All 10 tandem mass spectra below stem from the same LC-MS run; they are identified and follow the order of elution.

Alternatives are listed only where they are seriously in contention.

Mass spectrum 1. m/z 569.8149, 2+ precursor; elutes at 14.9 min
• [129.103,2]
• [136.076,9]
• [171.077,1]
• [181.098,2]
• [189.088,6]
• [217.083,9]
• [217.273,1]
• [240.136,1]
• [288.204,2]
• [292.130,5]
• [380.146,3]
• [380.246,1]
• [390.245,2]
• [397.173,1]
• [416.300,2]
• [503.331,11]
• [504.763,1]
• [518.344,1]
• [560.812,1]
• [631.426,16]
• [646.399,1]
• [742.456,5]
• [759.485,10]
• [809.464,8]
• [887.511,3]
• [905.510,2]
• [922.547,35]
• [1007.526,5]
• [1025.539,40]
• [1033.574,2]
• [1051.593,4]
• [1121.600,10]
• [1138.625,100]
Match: SEYQKSKRI
Match confidence: 99%
Other possibilities: none found
Calculated mass: 1137.6142 Da | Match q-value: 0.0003 | From protein: 5-formyltetrahydrofolate cyclo-ligase (MTHFS, P49914) | Precursor neutral mass: 1137.615 Da
Annotated peaks: {"imm. Y": 136.076, "a2": 189.088, "b2": 217.083, "y2": 288.204, "int YQ": 292.130, "b3": 380.146, "y6 2+": 380.246, "y3": 416.300, "y4": 503.331, "precursor-H2O 2+": 560.812, "y5": 631.426, "y6-NH3": 742.456, "y6": 759.485, "y7": 922.547, "b8": 1007.526, "y8-H2O": 1033.574, "y8": 1051.593, "precursor": 1138.625}

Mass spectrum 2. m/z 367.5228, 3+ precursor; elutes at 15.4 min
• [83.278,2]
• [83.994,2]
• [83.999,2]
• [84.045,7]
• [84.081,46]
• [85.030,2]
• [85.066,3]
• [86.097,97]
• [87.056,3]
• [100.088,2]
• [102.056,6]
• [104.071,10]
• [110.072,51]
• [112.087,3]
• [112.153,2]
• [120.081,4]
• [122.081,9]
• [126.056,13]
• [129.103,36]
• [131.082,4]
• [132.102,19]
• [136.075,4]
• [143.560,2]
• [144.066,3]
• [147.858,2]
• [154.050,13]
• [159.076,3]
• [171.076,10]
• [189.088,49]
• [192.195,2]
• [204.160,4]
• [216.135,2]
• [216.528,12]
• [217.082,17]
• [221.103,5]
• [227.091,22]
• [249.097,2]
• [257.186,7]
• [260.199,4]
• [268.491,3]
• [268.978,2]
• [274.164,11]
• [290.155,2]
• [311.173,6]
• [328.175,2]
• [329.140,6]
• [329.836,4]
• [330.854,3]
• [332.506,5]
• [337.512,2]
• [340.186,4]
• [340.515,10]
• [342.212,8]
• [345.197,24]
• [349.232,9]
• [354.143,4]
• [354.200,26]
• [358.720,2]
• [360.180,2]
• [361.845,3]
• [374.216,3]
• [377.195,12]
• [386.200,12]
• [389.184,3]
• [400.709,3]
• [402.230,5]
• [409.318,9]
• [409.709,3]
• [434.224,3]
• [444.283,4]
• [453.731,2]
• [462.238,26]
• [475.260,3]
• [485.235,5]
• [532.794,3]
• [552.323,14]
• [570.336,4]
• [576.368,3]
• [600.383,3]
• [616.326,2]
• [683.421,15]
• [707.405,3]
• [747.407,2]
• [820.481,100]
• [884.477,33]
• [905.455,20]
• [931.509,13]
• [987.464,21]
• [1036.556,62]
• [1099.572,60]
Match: SEHM[+15.9949]RPSKL
Match confidence: 99%
Other possibilities: none found
Calculated mass: 1099.5444 Da | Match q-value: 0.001 | From protein: Retroelement silencing factor 1 (RESF1, Q9HCM1) | Precursor neutral mass: 1099.547 Da
Annotated peaks: {"imm. E-H2O": 84.045, "imm. K-NH3": 84.081, "imm. L/I": 86.097, "imm. E": 102.056, "imm. H": 110.072, "imm. R-NH3": 112.087, "y1": 132.102, "a2": 189.088, "b2": 217.082, "y2": 260.199, "b5 2+": 329.140, "y6-CH4SO 2+": 342.212, "b3": 354.143, "precursor-NH3 3+": 361.845, "y6 2+": 374.216, "y7-NH3 2+": 434.224, "y4": 444.283, "b8 2+": 485.235, "y5": 600.383, "y6-CH4SO": 683.421, "y6": 747.407, "y7-CH4SO": 820.481, "y7": 884.477}

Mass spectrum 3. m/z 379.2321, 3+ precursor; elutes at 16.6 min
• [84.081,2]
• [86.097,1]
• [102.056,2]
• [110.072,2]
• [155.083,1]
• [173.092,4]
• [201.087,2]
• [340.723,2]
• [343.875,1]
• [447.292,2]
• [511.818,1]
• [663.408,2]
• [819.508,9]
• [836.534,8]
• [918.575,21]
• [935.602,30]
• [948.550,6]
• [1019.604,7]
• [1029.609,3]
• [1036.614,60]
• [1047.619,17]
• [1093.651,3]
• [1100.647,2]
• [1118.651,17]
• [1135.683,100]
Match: AEVRHLRRV
Match confidence: 90%
Other possibilities: none found
Calculated mass: 1134.6734 Da | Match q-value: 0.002 | From protein: Polycomb group RING finger protein 1 (PCGF1, Q9BSM1) | Precursor neutral mass: 1134.674 Da
Annotated peaks: {"imm. L/I": 86.097, "imm. E": 102.056, "imm. H": 110.072, "a2": 173.092, "b2": 201.087, "y5 2+": 340.723, "y5-NH3": 663.408, "y6-NH3": 819.508, "y6": 836.534, "y7-NH3": 918.575, "y7": 935.602, "y8-NH3": 1047.619, "precursor": 1135.683}

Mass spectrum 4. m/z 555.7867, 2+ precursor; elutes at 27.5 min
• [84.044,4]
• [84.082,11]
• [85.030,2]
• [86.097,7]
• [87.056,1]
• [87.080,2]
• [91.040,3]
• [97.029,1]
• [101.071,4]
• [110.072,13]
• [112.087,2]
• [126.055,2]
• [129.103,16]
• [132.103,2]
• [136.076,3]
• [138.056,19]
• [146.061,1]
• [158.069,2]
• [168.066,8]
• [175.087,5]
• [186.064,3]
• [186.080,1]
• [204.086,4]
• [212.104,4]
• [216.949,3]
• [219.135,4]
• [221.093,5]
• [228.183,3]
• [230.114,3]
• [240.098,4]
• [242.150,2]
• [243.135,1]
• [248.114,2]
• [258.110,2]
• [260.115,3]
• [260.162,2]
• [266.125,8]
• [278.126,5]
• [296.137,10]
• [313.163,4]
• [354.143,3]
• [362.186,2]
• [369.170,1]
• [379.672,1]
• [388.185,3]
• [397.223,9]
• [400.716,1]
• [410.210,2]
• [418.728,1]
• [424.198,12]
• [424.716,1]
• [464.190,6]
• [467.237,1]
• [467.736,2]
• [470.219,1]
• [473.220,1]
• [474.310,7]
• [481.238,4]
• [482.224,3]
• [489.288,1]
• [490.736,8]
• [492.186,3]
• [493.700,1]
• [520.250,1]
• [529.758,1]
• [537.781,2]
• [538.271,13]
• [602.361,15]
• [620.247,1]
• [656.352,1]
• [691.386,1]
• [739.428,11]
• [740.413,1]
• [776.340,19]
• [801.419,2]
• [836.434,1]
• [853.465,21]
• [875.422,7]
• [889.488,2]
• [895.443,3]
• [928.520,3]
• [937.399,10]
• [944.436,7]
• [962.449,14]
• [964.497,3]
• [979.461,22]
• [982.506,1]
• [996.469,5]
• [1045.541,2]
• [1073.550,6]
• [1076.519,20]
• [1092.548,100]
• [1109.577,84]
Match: QENHQRVSI
Match confidence: 99%
Other possibilities: none found
Calculated mass: 1109.5578 Da | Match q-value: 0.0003 | From protein: V-type proton ATPase subunit H (ATP6V1H, Q9UI12) | Precursor neutral mass: 1109.559 Da
Annotated peaks: {"imm. E-H2O": 84.044, "imm. L/I": 86.097, "imm. N": 87.056, "a1": 101.071, "imm. H": 110.072, "imm. R-NH3": 112.087, "y1": 132.103, "y2": 219.135, "a2": 230.114, "b2-H2O": 240.098, "b2": 258.110, "b3-H2O": 354.143, "b6-H2O 2+": 388.185, "y7-NH3 2+": 418.728, "y4": 474.310, "b8-H2O 2+": 481.238, "b4-NH3": 492.186, "y5": 602.361, "b5-NH3": 620.247, "y6": 739.428, "b6-NH3": 776.340, "y7-NH3": 836.434, "y7": 853.465, "b7-NH3": 875.422, "b8-NH3": 962.449, "y8-H2O": 964.497, "b8": 979.461, "y8": 982.506}

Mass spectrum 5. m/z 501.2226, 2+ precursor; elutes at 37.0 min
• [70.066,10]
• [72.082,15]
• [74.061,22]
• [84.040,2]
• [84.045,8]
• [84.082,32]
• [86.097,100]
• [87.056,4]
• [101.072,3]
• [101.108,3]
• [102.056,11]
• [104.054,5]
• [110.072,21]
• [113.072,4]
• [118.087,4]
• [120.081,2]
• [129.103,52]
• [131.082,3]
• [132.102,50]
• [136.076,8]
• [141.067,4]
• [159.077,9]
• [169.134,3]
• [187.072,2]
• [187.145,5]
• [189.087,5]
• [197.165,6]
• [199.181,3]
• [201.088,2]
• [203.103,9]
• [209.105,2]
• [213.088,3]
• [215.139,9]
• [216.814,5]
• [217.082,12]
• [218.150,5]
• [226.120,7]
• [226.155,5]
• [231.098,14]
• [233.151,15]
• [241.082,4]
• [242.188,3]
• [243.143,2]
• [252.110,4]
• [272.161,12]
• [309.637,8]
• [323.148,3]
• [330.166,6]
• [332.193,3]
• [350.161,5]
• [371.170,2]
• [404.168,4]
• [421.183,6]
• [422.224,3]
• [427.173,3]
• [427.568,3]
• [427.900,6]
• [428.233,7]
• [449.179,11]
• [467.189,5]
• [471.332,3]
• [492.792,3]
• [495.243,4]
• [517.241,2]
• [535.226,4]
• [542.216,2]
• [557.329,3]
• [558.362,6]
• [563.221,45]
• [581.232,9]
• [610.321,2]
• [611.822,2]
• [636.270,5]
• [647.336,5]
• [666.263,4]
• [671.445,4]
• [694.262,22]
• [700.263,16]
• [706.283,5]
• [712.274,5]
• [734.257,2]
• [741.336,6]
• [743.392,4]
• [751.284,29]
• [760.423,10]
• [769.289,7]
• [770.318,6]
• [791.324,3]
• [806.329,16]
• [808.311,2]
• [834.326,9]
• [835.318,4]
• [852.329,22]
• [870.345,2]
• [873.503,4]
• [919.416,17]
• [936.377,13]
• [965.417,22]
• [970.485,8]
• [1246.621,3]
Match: EEAHNMGTI
Match confidence: 99%
Other possibilities: none found
Calculated mass: 1000.4284 Da | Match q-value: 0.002 | From protein: WW domain-containing adapter protein with coiled-coil (WAC, Q9BTA9) | Precursor neutral mass: 1000.431 Da
Annotated peaks: {"imm. T": 74.061, "imm. E-H2O": 84.045, "imm. L/I": 86.097, "imm. N": 87.056, "a1": 102.056, "imm. M": 104.054, "imm. H": 110.072, "int GT-CO": 131.082, "y1": 132.102, "int GT-H2O": 141.067, "int GT": 159.077, "int EA": 201.088, "int AH": 209.105, "y2-H2O": 215.139, "a2": 231.098, "y2": 233.151, "b2-H2O": 241.082, "int HN": 252.110, "y3-H2O": 272.161, "int AHN": 323.148, "b4-H2O": 449.179, "b4": 467.189, "y5-H2O": 517.241, "b5-H2O": 563.221, "b5": 581.232, "b6-H2O": 694.262, "b6": 712.274, "b7-H2O": 751.284, "b7": 769.289, "b8-H2O": 852.329, "b8": 870.345}
Likely co-fragmented peptide: KLISDINKA/2 at m/z 501.30, with y2 218.150, b2 242.188, y3 332.193, b5 557.329, y6 647.336, y7 760.423, y8 873.503

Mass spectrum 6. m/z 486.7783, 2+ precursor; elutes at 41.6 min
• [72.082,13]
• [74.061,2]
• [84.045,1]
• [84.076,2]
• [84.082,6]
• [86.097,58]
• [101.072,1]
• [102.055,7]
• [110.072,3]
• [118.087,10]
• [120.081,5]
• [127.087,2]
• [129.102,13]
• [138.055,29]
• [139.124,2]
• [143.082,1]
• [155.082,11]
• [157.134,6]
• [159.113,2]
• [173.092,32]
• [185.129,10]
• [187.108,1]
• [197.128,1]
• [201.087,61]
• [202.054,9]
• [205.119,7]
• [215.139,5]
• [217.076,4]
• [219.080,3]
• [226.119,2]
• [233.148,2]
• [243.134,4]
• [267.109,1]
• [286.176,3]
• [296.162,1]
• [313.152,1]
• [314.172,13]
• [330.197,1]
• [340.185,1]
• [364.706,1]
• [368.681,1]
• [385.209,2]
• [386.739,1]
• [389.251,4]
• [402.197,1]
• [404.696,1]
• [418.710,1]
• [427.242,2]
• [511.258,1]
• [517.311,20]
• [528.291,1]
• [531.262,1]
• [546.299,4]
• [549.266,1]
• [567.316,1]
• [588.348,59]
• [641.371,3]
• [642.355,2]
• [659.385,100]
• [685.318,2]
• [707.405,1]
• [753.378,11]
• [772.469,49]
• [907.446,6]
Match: AEIAAQRTI
Match confidence: 99%
Other possibilities: none found
Calculated mass: 971.5400 Da | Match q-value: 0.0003 | From protein: E3 ubiquitin-protein ligase UBR4 (UBR4, Q5T4S7) | Precursor neutral mass: 971.542 Da
Annotated peaks: {"imm. T": 74.061, "imm. E-H2O": 84.045, "imm. L/I": 86.097, "imm. Q": 101.072, "imm. E": 102.055, "int AA": 143.082, "int IA-CO": 157.134, "a2": 173.092, "int IA": 185.129, "b2": 201.087, "y2-H2O": 215.139, "y2": 233.148, "int EI": 243.134, "a3": 286.176, "b3-H2O": 296.162, "b3": 314.172, "y6 2+": 330.197, "b4": 385.209, "y7 2+": 386.739, "y3": 389.251, "int AAQR": 427.242, "y4": 517.311, "y5": 588.348, "y6-H2O": 641.371, "y6-NH3": 642.355, "y6": 659.385, "y7": 772.469}

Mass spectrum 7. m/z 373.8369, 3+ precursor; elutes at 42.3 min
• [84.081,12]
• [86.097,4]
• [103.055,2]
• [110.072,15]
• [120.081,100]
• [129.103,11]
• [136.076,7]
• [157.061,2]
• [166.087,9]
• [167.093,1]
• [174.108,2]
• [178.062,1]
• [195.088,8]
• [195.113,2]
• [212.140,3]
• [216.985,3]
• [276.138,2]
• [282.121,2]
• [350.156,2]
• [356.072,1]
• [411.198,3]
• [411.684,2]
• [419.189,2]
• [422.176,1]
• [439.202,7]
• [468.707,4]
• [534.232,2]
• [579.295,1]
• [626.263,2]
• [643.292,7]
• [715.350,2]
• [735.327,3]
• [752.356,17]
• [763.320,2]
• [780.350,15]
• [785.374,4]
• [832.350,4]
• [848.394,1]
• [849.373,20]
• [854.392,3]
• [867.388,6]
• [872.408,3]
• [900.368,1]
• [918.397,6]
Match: KM[+15.9949]YFGHSSF
Match confidence: 99%
Other possibilities: none found
Calculated mass: 1118.4855 Da | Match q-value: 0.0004 | From protein: Bifunctional 3'-5' exonuclease/ATP-dependent helicase WRN (WRN, Q14191) | Precursor neutral mass: 1118.489 Da
Annotated peaks: {"imm. K-NH3": 84.081, "imm. H": 110.072, "imm. F": 120.081, "imm. Y": 136.076, "y1": 166.087, "int GH-CO": 167.093, "int GH": 195.088, "b2-CH4SO": 212.140, "b2": 276.138, "int GHS": 282.121, "b3-NH3": 422.176, "b3": 439.202, "b8-H2O 2+": 468.707, "y5": 534.232, "b5-CH4SO": 579.295, "b5-NH3": 626.263, "b5": 643.292, "a6": 752.356, "b6-NH3": 763.320, "b6": 780.350, "b7-H2O": 849.373, "b7": 867.388}

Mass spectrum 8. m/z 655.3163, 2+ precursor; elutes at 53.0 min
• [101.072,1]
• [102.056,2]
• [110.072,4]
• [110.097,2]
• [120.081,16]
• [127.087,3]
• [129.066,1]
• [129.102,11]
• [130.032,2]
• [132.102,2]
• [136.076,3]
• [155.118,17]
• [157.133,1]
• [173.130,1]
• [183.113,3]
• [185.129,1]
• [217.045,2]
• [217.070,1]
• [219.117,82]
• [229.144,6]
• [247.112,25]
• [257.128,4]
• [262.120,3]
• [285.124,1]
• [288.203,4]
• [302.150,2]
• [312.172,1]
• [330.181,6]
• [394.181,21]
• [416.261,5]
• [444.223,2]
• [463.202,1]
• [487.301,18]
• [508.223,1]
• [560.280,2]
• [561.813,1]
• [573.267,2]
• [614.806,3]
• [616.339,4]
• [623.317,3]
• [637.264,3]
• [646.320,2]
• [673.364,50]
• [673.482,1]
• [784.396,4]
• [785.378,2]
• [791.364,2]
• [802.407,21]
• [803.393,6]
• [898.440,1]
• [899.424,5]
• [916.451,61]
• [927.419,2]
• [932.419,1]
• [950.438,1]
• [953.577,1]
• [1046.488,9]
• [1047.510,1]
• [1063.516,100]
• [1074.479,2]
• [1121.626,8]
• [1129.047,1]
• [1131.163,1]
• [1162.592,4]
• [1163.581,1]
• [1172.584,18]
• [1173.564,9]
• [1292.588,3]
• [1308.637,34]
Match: M[+15.9949]VFNEGEAQRL
Match confidence: 99%
Other possibilities: none found
Calculated mass: 1308.6132 Da | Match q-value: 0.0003 | From protein: Ribosome-binding protein 1 (RRBP1, Q9P2E9) | Precursor neutral mass: 1308.618 Da
Annotated peaks: {"imm. Q": 101.072, "imm. E": 102.056, "imm. F": 120.081, "y1": 132.102, "b2-CH4SO": 183.113, "a2": 219.117, "b2": 247.112, "int FN": 262.120, "y2": 288.203, "b3-CH4SO": 330.181, "b3": 394.181, "y3": 416.261, "b4-CH4SO": 444.223, "y4": 487.301, "b4": 508.223, "b5-CH4SO": 573.267, "y5": 616.339, "precursor-CH4SO 2+": 623.317, "b5": 637.264, "y6": 673.364, "y7-H2O": 784.396, "y7-NH3": 785.378, "y7": 802.407, "y8-H2O": 898.440, "y8-NH3": 899.424, "y8": 916.451, "y9-NH3": 1046.488, "y9": 1063.516, "y10": 1162.592}

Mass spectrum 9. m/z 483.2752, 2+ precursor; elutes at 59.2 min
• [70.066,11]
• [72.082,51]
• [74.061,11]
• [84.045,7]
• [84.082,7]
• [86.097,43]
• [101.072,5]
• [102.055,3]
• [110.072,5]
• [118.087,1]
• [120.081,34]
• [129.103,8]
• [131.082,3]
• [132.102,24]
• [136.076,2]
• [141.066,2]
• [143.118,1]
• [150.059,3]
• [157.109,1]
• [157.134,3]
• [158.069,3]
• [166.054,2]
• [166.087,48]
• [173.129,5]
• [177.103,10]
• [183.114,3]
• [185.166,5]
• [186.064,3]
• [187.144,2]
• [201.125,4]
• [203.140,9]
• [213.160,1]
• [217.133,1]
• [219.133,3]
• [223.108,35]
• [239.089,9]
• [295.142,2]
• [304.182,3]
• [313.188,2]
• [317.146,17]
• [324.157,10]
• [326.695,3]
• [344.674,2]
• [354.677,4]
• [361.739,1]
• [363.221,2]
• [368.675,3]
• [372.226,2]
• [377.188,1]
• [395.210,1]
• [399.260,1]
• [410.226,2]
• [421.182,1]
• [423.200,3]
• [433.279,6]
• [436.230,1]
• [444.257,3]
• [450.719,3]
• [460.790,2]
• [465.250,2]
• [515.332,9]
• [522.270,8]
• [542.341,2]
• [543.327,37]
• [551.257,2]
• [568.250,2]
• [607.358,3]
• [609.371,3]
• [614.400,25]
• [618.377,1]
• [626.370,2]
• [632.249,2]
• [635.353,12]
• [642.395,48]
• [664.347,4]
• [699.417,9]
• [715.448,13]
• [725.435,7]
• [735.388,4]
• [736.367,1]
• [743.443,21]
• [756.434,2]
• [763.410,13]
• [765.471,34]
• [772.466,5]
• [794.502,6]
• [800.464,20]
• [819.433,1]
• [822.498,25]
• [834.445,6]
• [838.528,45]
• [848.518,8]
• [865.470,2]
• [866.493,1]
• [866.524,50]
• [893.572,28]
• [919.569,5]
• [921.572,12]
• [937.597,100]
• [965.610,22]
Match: RVTSVVTGF
Match confidence: 99%
Other possibilities: none found
Calculated mass: 964.5342 Da | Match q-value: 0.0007 | From protein: N-acetyllactosaminide beta-1,3-N-acetylglucosaminyltransferase 2 (B3GNT2, Q9NY97) | Precursor neutral mass: 964.536 Da
Annotated peaks: {"imm. V": 72.082, "imm. T": 74.061, "imm. F": 120.081, "y1": 166.087, "y2": 223.108, "b6-NH3 2+": 313.188, "y3": 324.157, "b7-H2O 2+": 363.221, "b7 2+": 372.226, "b4": 444.257, "a5": 515.332, "b5": 543.327, "a6": 614.400, "b6": 642.395, "a7": 715.448, "b7-H2O": 725.435, "b7": 743.443, "a8": 772.466, "b8": 800.464}

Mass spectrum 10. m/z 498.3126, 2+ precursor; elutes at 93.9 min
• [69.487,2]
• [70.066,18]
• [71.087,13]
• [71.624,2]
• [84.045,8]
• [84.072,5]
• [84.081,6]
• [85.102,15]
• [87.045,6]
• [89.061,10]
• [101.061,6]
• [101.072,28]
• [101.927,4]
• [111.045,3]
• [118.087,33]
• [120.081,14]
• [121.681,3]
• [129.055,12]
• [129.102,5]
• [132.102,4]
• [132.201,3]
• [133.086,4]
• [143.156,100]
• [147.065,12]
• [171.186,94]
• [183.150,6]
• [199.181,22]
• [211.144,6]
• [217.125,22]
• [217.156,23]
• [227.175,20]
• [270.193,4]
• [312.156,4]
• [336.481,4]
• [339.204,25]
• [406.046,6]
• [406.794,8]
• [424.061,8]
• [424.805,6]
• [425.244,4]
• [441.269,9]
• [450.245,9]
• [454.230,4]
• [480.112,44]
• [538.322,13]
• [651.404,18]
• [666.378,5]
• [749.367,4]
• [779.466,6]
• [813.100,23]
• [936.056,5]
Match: ILVDPIQVV
Match confidence: 99%
Other possibilities: none found
Calculated mass: 994.6063 Da | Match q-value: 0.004 | From protein: Diacylglycerol O-acyltransferase 1 (DGAT1, O75907) | Precursor neutral mass: 994.611 Da
Annotated peaks: {"imm. P": 70.066, "imm. Q-NH3": 84.045, "imm. Q": 101.072, "y1": 118.087, "a2": 199.181, "y2": 217.156, "b2": 227.175, "int VDP": 312.156, "int PIQ": 339.204, "b4": 441.269, "int DPIQ": 454.230, "b5": 538.322, "b6": 651.404, "b7": 779.466}

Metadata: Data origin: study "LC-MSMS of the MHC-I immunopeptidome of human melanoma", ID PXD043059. The material is from Homo sapiens. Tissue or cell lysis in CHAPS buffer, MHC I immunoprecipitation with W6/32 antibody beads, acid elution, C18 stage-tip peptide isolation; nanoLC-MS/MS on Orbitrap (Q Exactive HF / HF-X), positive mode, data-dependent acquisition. Sample conditions: extract: MHC class I immunoprecipitated peptides. Protease treatment was omitted before the peptides were measured.